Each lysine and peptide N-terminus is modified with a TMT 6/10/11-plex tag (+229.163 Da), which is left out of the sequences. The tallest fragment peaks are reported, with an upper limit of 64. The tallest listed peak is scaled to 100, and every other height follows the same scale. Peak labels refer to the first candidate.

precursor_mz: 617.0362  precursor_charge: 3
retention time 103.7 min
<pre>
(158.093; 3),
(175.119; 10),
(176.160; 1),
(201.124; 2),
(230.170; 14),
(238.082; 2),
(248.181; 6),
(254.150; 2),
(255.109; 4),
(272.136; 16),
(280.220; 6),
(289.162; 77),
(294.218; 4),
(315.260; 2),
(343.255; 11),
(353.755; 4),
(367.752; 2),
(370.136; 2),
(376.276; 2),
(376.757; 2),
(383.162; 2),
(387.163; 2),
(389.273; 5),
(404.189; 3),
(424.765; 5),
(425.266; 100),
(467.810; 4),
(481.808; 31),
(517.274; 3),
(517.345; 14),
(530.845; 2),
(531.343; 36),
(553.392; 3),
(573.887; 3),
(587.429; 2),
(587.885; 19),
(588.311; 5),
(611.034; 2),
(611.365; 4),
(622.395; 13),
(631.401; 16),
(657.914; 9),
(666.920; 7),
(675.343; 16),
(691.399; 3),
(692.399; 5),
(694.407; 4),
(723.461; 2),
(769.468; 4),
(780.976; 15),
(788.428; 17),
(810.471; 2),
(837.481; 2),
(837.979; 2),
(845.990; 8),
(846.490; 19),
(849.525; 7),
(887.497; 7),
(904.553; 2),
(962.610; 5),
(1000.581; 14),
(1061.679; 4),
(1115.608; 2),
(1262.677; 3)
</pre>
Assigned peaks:
175.119: y1
289.162: y2
404.189: y3
517.274: y4
588.311: y5
675.343: y6
788.428: y7
887.497: y8
1000.581: y9
1115.608: y10
1262.677: y11
587.429: b1
294.218: b1²⁺
367.752: b2²⁺
849.525: b3
425.266: b3²⁺
962.610: b4
481.808: b4²⁺
1061.679: b5
531.343: b5²⁺
587.885: b6²⁺
631.401: b7²⁺
666.920: b8²⁺
723.461: b9²⁺
780.976: b10²⁺
158.093: y1-NH3
272.136: y2-NH3
387.163: y3-NH3
622.395: b7-H2O²⁺
657.914: b8-H2O²⁺
611.034: parent-H2O³⁺
611.365: parent-NH3³⁺
201.124: internal LS
230.170: tag ion
Ranked matches:
#1 KFDLVLSALDNR: 99%
Modifications: only the fixed ones
Molecular formula: C78[13C]8H143N19[15N]2O23
Theoretical neutral mass: 1848.0875 Da
Mass error: -0.4 ppm
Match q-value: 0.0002
Source protein: SUMO-activating enzyme subunit (Uba2, Q7KJV6)
Residues: 110-121
Neutral mass: 1848.087 Da
Residues the ladder does not order: none

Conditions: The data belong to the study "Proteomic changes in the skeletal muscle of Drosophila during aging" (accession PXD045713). Species of origin: Drosophila melanogaster. The sample: run type: fraction series; strain: w1118; material: thorax (skeletal muscle), male; mixed conditions: age 1 week and 8 weeks; fraction: 13. Protein digestion was performed with trypsin. The fragmentation method was HCD, and the measurements were made on Orbitrap Fusion.